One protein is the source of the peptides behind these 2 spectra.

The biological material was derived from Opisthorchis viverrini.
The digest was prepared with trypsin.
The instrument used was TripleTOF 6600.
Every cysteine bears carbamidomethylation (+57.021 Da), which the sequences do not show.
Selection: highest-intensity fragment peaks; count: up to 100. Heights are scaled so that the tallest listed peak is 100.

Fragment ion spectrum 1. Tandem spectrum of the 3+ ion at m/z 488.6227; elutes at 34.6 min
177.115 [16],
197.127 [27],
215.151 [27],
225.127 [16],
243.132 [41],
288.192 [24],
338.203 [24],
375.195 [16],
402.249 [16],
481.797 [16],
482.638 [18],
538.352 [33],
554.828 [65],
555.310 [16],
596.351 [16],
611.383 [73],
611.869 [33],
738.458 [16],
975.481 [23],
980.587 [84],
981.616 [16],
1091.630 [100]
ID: ELLQELTVHLLR
Conf.: 0.99
Other possibilities: none in contention
Fragment assignments:
* 225.127 = b2-H2O
* 243.132 = b2
* 288.192 = y2
* 338.203 = b3-H2O
* 481.797 = y8-H2O++
* 538.352 = y4
* 554.828 = y9++
* 611.383 = y10++
* 738.458 = y6
* 980.587 = y8
* 1091.630 = y9-NH3

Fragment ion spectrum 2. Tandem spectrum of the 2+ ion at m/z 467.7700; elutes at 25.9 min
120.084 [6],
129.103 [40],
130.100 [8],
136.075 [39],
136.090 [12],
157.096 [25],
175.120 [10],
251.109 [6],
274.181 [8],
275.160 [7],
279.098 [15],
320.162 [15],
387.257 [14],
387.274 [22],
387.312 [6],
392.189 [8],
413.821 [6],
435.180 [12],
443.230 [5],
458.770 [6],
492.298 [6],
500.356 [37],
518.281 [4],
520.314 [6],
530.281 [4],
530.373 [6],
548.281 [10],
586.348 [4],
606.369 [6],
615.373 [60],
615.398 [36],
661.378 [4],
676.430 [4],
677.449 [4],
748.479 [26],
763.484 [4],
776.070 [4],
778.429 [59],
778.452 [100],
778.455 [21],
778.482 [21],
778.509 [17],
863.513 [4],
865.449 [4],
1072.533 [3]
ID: GVYDIIVR
Conf.: 0.99
Other possibilities: none in contention
Fragment assignments:
* 129.103 = a2
* 136.075 = Y immonium
* 157.096 = b2
* 175.120 = y1
* 274.181 = y2
* 279.098 = int(YD)
* 320.162 = b3
* 387.274 = y3
* 392.189 = int(YDI)
* 435.180 = b4
* 458.770 = parent-H2O++
* 500.356 = y4
* 530.281 = b5-H2O
* 548.281 = b5
* 615.373 = y5
* 661.378 = b6
* 778.452 = y6

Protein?
cAMP-dependent protein kinase type II regulatory subunit (T265_12640, A0A075AJF8).

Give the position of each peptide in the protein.
ELLQELTVHLLR (18-29), GVYDIIVR (164-171).

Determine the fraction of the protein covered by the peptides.
5% (20 of 380 residues).